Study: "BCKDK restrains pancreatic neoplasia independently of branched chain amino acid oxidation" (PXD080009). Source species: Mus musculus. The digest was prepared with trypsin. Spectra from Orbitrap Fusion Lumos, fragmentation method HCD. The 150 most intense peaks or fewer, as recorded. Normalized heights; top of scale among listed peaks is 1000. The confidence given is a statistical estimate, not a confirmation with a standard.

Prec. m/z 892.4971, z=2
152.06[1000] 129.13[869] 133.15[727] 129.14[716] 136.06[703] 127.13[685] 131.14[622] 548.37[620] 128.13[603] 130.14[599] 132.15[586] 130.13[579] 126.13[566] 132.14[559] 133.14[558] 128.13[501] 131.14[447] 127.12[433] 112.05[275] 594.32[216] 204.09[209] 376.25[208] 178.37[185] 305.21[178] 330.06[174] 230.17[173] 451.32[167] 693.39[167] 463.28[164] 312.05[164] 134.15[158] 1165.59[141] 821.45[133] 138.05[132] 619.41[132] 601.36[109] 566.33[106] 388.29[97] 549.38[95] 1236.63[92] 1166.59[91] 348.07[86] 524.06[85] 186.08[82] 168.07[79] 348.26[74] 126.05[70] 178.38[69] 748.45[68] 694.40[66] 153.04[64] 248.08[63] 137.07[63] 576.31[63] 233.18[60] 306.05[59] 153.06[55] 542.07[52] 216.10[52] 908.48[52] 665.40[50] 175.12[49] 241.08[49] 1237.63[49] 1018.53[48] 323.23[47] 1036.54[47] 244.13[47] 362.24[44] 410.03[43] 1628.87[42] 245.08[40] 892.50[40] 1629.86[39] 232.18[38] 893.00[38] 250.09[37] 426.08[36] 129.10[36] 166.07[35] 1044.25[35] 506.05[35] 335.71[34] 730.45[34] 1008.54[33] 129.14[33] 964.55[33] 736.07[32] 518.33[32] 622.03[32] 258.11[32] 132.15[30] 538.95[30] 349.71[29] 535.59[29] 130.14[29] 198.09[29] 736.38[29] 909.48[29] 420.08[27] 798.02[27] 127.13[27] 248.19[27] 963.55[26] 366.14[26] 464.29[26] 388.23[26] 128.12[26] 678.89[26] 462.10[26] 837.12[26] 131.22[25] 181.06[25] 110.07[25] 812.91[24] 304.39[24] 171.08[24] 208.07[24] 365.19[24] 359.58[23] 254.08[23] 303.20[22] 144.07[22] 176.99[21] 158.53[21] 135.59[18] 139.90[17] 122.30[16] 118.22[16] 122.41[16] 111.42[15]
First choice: (tmtpro)-ASMVQSQEAPK(tmtpro)
Probability: 0.99
Modified residues: a TMTpro tag on the N-terminus and a TMTpro tag on K11
Calculated monoisotopic mass: 1782.9795 Da
Mass error: +0.1 ppm
Intensity explained: 68%
Bonds covered: 10 of 10
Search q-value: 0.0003
Species: Mus musculus
Assignments:
129.13 reporter
133.15 reporter
129.14 reporter
127.13 reporter
131.14 reporter
548.37 y2
128.13 reporter
130.14 reporter
132.15 reporter
130.13 reporter
126.13 reporter
132.14 reporter
133.14 reporter
128.13 reporter
131.14 reporter
127.12 reporter
594.32 b3
376.25 b1
305.21 intact tag
451.32 y1
693.39 b4
463.28 b2
134.15 reporter
1165.59 b8
821.45 b5
619.41 y3
566.33 a3
549.38 y2 isotope
1236.63 b9
1166.59 b8 isotope
348.26 a1
748.45 y4
694.40 b4 isotope
576.31 b3-H2O
908.48 b6
665.40 a4
1237.63 b9 isotope
1018.53 b7-H2O
1036.54 b7
892.50 precursor²⁺
893.00 precursor²⁺ isotope
730.45 y4-H2O
129.14 reporter
132.15 reporter
130.14 reporter
909.48 b6 isotope
127.13 reporter
963.55 y6
128.12 reporter